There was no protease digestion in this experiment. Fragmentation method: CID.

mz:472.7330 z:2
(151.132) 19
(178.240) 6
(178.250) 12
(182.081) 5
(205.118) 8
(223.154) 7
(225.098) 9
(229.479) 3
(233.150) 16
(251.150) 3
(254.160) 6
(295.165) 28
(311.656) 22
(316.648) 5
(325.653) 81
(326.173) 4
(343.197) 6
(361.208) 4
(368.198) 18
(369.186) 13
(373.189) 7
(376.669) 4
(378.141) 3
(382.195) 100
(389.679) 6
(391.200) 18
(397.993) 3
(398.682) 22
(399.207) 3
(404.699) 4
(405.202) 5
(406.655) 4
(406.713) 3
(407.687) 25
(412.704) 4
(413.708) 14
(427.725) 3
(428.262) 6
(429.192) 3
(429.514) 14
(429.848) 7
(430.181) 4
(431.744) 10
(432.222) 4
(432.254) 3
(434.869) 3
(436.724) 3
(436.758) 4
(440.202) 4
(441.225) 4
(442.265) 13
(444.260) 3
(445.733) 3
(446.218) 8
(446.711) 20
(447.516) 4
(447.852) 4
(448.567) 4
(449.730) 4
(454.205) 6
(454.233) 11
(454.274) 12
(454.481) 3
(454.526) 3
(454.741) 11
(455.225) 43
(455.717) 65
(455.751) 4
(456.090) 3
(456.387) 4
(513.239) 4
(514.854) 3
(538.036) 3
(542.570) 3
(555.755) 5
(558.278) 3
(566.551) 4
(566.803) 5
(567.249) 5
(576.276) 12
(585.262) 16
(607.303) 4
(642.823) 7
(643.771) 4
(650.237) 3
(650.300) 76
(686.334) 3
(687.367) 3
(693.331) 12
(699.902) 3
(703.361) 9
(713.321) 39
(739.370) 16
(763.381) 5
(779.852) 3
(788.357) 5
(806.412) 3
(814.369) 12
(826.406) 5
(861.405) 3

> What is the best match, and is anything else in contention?
RPDSGHLY (99%)

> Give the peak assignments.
{"382.195": "b7++", "325.653": "b6++", "650.300": "b6+", "295.165": "y2+", "369.186": "b3+", "576.276": "y5+", "373.189": "b7-H2O++", "254.160": "b2+", "763.381": "b7+", "788.357": "y7+", "316.648": "b6-H2O++", "182.081": "y1+", "513.239": "b5+", "432.222": "y3+"}